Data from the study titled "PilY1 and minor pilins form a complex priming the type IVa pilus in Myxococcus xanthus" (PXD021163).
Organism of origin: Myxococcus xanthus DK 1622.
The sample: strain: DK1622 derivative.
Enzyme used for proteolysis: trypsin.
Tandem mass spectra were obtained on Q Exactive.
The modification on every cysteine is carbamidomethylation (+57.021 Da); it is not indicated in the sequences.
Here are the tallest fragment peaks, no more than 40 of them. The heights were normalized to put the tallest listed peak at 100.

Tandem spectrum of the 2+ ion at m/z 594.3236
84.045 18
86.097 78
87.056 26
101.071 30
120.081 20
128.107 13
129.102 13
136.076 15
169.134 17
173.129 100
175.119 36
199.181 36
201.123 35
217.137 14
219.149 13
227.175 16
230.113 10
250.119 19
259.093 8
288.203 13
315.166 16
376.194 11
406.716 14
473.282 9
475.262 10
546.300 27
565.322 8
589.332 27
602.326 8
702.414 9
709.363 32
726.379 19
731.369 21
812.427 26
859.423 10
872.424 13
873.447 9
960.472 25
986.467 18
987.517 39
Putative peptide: VTGGGNITAEIR
Match confidence: 99%
Mods: none
Cleavages seen: 6 of 11
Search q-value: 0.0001
Precursor neutral mass: 1186.633 Da
Order not shown by the fragments: V1-T2, G5-N6, T8-E10
Identified fragments:
- 84.045: imm. E-H2O
- 86.097: imm. L/I
- 87.056: imm. N
- 173.129: a2
- 175.119: y1
- 201.123: b2
- 288.203: y2
- 315.166: b4
- 589.332: y5
- 702.414: y6
- 987.517: y10
Likely interfering peptide: SLNYYAVSNR, 2+, precursor 593.80. Ions: y3 376.194, y4 475.262, y5 546.300, y6 709.363, y7 872.424, y8 986.467